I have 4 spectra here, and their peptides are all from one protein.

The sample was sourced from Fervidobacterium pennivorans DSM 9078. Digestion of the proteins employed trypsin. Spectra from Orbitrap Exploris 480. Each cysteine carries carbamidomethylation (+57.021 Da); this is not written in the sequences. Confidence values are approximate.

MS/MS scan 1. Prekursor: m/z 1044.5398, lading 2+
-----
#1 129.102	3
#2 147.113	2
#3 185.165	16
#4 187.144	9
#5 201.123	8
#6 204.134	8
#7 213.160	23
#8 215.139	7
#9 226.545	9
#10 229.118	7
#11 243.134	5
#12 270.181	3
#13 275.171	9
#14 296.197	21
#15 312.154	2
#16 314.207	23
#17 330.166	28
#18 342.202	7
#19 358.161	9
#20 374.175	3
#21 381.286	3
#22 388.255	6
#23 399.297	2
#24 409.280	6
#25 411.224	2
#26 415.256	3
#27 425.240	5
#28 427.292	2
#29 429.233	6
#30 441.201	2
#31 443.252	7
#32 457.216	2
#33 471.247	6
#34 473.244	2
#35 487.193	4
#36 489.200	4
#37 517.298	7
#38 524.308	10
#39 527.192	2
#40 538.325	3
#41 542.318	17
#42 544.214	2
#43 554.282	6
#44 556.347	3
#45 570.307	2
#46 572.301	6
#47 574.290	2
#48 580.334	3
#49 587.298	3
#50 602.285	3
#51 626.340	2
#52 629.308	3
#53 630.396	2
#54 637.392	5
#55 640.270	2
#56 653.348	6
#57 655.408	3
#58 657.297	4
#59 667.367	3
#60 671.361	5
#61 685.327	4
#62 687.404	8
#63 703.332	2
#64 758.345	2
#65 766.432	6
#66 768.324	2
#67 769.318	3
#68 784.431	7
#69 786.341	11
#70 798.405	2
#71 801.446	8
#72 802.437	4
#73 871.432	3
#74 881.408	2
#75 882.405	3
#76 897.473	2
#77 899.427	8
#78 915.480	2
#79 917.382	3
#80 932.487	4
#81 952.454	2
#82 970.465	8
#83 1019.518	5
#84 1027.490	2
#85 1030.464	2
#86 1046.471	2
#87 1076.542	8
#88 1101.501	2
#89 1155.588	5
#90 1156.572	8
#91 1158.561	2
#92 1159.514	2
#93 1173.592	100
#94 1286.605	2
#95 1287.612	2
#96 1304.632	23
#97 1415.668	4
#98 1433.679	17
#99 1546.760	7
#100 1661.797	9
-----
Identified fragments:
mz,ion
147.113,y1 +K
204.134,y2 +G
275.171,y3 +A
388.255,y4 +L
517.298,y5 +E
687.404,y7 +GL
801.446,y8 +N
932.487,y9 +M
1019.518,y10 +S
1076.542,y11 +G
1173.592,y12 +P
587.298,y12 2+
1304.632,y13 +M
1433.679,y14 +E
1546.760,y15 +I
1661.797,y16 +D
213.160,b2 +LV
314.207,b3 +T
427.292,b4 +I
542.318,b5 +D
655.408,b6 +I
915.480,b8 +EM
129.102,y1-H2O
1155.588,y12-H2O
1415.668,y14-H2O
296.197,b3-H2O
409.280,b4-H2O
524.308,b5-H2O
637.392,b6-H2O
766.432,b7-H2O
897.473,b8-H2O
185.165,a2
399.297,a4
187.144,int TI-CO
201.123,int VT
215.139,int TI
229.118,int ID
243.134,int IE
312.154,int TID-H2O
330.166,int TID
342.202,int IDI
358.161,int DIE
374.175,int IEM
429.233,int VTID
443.252,int TIDI
471.247,int IDIE
487.193,int PGSMN
489.200,int DIEM
544.214,int PGSMNG
Peptide: LVTIDIEMPGSMNGLELAGK
Posterior probability: 0.99

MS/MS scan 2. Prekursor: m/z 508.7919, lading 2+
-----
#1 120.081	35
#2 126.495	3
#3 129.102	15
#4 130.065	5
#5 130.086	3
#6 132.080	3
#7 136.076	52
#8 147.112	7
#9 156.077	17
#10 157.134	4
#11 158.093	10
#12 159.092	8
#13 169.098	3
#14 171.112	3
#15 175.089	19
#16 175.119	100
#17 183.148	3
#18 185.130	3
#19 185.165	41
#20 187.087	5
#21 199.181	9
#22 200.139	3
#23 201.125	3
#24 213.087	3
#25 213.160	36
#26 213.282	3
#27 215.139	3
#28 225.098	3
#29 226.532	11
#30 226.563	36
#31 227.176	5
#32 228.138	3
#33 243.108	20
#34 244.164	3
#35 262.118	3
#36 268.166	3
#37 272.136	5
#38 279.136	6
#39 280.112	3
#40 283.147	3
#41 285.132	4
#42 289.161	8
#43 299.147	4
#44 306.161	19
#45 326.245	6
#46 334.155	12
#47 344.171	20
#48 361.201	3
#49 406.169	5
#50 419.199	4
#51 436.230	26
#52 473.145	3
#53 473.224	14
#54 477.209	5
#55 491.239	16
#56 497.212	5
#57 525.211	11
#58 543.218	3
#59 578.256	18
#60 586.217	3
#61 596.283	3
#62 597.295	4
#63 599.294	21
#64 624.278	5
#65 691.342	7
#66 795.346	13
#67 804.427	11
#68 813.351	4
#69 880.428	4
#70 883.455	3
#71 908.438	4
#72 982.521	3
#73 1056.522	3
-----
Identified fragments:
mz,ion
156.077,y1 +H
243.108,y2 +S
406.169,y3 +Y
477.209,y4 +A
578.256,y5 +T
691.342,y6 +L
804.427,y7 +L
213.160,b2 +LV
326.245,b3 +L
225.098,y2-H2O
185.165,a2
136.076,imm(Y)
Peptide: LVLLTAYSH
Posterior probability: 0.99

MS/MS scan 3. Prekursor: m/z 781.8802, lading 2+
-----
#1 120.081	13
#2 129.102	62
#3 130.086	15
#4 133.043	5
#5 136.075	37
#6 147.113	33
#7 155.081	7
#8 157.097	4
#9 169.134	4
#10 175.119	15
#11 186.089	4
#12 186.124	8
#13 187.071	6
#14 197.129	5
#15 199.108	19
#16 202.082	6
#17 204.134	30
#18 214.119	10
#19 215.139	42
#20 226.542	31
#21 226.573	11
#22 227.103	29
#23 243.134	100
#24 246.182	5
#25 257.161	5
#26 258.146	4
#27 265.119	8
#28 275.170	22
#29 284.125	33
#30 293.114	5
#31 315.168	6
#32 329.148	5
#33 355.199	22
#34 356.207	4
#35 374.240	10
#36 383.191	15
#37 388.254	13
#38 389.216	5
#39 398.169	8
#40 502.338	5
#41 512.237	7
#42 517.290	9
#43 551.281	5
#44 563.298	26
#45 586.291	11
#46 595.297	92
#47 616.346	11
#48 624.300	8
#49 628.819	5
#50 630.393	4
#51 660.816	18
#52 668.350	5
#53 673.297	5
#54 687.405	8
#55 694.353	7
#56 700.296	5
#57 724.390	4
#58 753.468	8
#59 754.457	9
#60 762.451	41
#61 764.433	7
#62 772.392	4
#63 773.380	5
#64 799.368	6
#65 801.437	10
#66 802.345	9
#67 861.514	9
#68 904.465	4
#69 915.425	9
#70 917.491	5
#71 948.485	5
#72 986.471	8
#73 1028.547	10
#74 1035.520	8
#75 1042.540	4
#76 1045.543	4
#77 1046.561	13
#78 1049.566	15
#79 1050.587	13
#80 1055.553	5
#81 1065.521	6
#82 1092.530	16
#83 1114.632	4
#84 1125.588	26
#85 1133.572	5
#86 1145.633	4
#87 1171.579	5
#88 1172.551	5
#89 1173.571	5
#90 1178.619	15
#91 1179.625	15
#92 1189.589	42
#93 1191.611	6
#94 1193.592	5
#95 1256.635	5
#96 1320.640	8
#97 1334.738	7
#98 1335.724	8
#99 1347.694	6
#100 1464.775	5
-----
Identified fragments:
mz,ion
147.113,y1 +K
204.134,y2 +G
275.170,y3 +A
388.254,y4 +L
517.290,y5 +E
630.393,y6 +L
687.405,y7 +G
801.437,y8 +N
948.485,y9 +M[Oxidation]
1035.520,y10 +S
1092.530,y11 +G
1189.589,y12 +P
595.297,y12 2+
1320.640,y13 +M
660.816,y13 2+
243.134,b2 +IE
129.102,y1-H2O
130.086,y1-NH3
186.124,y2-H2O
257.161,y3-H2O
258.146,y3-NH3
1125.588,y12-CH4SO
1171.579,y12-H2O
1172.551,y12-NH3
563.298,y12-CH4SO 2+
586.291,y12-H2O 2+
1256.635,y13-CH4SO
628.819,y13-CH4SO 2+
215.139,a2
773.380,precursor-NH3 2+
Peptide: IEMPGSM[Oxidation]NGLELAGK
Posterior probability: 0.99

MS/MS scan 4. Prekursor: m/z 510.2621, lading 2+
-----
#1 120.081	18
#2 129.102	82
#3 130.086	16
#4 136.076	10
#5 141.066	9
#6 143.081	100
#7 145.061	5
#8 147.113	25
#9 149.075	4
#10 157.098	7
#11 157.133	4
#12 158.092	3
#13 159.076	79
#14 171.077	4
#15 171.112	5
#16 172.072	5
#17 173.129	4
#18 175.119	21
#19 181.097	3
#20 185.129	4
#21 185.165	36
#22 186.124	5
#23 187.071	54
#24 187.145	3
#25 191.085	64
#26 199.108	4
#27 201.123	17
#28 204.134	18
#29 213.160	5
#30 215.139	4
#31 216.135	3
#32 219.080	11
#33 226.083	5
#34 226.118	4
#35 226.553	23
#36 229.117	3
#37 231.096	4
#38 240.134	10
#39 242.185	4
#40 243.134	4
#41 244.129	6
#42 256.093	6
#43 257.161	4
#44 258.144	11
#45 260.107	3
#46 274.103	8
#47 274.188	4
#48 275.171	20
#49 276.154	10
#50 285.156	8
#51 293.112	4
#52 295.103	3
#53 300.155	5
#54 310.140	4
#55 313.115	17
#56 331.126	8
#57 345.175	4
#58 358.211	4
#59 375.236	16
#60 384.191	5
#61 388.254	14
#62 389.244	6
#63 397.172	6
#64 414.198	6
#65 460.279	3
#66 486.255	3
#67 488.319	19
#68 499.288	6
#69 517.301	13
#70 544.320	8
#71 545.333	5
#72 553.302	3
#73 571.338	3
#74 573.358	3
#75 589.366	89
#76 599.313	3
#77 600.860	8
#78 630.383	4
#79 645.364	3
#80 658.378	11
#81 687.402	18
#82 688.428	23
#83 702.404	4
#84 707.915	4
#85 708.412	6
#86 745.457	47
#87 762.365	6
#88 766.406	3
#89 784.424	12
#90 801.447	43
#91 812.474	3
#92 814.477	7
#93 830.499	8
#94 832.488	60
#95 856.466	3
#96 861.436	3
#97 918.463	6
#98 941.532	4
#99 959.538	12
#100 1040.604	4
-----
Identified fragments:
mz,ion
147.113,y1 +K
204.134,y2 +G
275.171,y3 +A
388.254,y4 +L
517.301,y5 +E
630.383,y6 +L
687.402,y7 +G
801.447,y8 +N
219.080,b2 +SM
129.102,y1-H2O
130.086,y1-NH3
186.124,y2-H2O
257.161,y3-H2O
258.144,y3-NH3
499.288,y5-H2O
784.424,y8-NH3
191.085,a2
285.156,int NGL
300.155,int GLE
414.198,int NGLE
Peptide: SMNGLELAGK
Posterior probability: 0.99

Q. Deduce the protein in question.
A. Response regulator with CheY-like receiver, AAA-type ATPase, and DNA-binding domains (Ferpe_1792, H9UEA2).

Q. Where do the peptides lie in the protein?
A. LVTIDIEMPGSMNGLELAGK (49-68), IEMPGSMNGLELAGK (54-68), SMNGLELAGK (59-68), LVLLTAYSH (78-86).

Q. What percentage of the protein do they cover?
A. The peptides include 29 of the 119 residues of the protein (24%).